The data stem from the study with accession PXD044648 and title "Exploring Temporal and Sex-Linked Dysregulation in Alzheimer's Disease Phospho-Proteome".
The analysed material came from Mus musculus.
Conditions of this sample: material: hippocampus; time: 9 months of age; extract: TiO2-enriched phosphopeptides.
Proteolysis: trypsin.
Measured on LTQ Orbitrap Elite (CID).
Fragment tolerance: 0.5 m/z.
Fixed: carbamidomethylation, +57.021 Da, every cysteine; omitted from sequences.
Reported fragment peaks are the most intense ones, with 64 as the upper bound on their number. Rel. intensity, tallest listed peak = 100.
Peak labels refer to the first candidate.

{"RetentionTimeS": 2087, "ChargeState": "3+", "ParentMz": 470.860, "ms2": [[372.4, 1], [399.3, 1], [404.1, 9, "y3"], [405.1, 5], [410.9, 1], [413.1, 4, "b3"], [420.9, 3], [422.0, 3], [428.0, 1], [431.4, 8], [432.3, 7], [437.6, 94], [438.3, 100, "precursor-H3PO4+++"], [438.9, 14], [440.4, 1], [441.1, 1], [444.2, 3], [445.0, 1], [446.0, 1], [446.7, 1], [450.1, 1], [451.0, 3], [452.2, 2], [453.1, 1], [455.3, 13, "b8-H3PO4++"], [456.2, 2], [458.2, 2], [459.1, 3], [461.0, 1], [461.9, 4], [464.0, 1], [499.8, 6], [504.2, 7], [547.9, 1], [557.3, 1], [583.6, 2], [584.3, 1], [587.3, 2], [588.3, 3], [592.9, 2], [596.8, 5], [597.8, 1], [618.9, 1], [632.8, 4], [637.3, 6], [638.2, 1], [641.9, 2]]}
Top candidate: HCDSIARS[+79.9663]PCK [highly likely, 90%] / HCDS[+79.9663]IARSPCK [less likely, 10%]
The site of the modification is ambiguous.
Mods: phosphorylation on S8
Matched intensity: 37%
Bonds covered: 2 of 10
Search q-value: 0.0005
Species: Mus musculus
Observed mass: 1409.558 Da